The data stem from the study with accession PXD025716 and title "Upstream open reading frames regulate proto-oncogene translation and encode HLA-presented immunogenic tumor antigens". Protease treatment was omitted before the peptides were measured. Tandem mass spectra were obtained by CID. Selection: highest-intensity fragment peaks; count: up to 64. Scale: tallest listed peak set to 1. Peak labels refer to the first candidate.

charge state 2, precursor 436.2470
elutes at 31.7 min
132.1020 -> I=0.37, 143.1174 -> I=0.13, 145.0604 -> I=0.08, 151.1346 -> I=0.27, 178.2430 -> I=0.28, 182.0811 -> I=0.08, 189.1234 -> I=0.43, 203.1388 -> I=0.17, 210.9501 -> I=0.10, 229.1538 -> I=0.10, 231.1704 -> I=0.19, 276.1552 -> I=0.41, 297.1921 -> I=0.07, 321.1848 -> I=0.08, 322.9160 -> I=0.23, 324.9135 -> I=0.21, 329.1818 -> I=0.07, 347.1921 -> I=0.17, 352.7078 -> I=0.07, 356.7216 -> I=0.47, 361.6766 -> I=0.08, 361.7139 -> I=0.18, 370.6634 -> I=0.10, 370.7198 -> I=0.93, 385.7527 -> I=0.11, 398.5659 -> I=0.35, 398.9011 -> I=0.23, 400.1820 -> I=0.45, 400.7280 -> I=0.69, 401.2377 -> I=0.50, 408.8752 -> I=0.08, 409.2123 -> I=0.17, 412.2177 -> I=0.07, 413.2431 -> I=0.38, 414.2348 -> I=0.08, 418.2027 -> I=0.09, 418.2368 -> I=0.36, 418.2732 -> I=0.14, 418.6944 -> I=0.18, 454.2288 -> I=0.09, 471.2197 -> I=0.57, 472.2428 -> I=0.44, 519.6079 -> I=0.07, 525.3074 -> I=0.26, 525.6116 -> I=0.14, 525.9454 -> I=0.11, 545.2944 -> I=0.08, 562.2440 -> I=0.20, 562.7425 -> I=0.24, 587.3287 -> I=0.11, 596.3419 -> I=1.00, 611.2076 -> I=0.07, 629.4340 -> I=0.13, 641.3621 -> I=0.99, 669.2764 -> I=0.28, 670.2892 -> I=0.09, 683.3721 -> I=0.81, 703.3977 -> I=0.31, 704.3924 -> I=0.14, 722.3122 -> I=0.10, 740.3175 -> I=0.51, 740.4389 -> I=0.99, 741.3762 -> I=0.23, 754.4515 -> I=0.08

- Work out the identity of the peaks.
  132.1020 [y1], 189.1234 [y2], 276.1552 [y3], 347.1921 [y4], 703.3977 [y7], 400.7280 [y8++], 297.1921 [b3], 412.2177 [b4], 525.3074 [b5], 596.3419 [b6], 683.3721 [b7], 329.1818 [y4-H2O]

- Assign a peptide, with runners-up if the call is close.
  APKDIASGL (99%)

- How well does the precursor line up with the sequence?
  The m/z should be 436.2478 in theory, so the error is -1.9 ppm.

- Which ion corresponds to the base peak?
  Identity of m/z 596.3419: b6 - the first 6 residues (APKDIA), charge 1+.

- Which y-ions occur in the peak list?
  y1, y2, y3, y4, y7 and y8.

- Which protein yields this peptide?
  Ceruloplasmin (CP, P00450), residues 185 to 193.